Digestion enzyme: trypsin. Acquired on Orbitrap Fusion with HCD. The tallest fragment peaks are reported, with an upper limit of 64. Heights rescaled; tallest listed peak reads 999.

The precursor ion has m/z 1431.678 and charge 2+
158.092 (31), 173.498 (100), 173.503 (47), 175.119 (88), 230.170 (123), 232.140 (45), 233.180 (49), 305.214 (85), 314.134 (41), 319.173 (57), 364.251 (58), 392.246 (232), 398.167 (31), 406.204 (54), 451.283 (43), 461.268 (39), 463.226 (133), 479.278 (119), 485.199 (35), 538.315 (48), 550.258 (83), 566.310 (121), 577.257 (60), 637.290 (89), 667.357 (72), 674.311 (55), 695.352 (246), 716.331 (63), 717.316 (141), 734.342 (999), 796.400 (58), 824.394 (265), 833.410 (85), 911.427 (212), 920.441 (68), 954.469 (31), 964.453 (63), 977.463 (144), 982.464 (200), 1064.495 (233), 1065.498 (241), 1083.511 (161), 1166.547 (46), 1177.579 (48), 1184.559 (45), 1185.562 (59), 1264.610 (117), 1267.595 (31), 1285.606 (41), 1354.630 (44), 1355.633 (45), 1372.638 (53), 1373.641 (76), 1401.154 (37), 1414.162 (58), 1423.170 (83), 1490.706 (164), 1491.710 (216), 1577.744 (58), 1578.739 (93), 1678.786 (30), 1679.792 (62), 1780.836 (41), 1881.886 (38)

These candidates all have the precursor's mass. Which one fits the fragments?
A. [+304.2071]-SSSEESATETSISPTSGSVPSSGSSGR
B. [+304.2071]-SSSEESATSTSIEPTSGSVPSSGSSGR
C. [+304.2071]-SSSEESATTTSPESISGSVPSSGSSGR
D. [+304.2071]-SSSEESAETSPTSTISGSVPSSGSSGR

C, peptide [+304.2071]-SSSEESATTTSPESISGSVPSSGSSGR.

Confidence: 0.99
Ion assignments:
158.09: y1-17
175.12: y1
232.14: y2
305.21: tag ion
314.13: int. SPE
319.17: y3
364.25: a1
392.25: b1
406.20: y4
451.28: a2
461.27: b2-18
463.23: y5
479.28: b2
538.32: a3
550.26: y6
566.31: b3
637.29: y7
667.36: a4
695.35: b4
716.33: y8-18
717.32: y8-17
734.34: y8
796.40: a5
824.39: b5
833.41: y9
911.43: b6
920.44: y10
954.47: a7
964.45: b7-18
977.46: y11
982.46: b7
1064.50: y12
1065.50: b8-18
1083.51: b8
1166.55: b9-18
1177.58: y13
1184.56: b9
1185.56: b9+i
1264.61: y14
1267.60: b10-18
1285.61: b10
1354.63: b11-18
1355.63: b11-18+i
1372.64: b11
1373.64: b11+i
1423.17: precursor-17^2
1490.71: y16
1491.71: y16+i
1577.74: y17
1578.74: y17+i
1678.79: y18
1780.84: b15-18